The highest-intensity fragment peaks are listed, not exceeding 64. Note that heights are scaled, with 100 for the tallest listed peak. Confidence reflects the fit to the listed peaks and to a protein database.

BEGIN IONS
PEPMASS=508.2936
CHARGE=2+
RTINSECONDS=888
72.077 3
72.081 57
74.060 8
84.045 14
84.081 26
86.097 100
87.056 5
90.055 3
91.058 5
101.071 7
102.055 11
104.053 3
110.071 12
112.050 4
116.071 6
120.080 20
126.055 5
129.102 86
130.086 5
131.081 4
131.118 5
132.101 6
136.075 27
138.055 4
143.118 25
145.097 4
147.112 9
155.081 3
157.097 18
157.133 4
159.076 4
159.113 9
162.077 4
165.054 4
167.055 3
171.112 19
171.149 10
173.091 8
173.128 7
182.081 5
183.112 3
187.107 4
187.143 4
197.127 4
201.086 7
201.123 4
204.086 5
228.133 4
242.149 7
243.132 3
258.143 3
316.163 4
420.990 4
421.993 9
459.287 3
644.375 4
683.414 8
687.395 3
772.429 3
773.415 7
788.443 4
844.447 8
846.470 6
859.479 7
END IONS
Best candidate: GVATDIQALK (0.98)
Modified residues: none
Matched intensity: 61%
Cleavages seen: 5 of 9
Neutral mass: 1014.573 Da
Assigned peaks:
- y1, 147.11
- y4, 459.29
- y6, 687.40
- y7, 788.44
- y8, 859.48
- b2, 157.10
- b3, 228.13
- y1-NH3, 130.09
- a2, 129.10
- internal-VA-CO, 143.12
- internal-AT-CO, 145.10
- internal-AT-H2O, 155.08
- internal-VA, 171.11
- internal-AT, 173.09
- internal-IQ, 242.15
- V immonium, 72.08
- T immonium, 74.06
- Q-NH3 immonium, 84.05
- K-NH3 immonium, 84.08
- L/I immonium, 86.10
- Q immonium, 101.07

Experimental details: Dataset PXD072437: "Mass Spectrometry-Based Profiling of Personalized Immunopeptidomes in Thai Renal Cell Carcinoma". Source species: Homo sapiens. Experimental condition: material: kidney tumour tissue; clinical group: renal cell carcinoma; extract: HLA class I immunopeptides (W6/32 immunoprecipitation); fraction: 2. The workflow contained no protease digestion step. Data were collected on Q Exactive HF.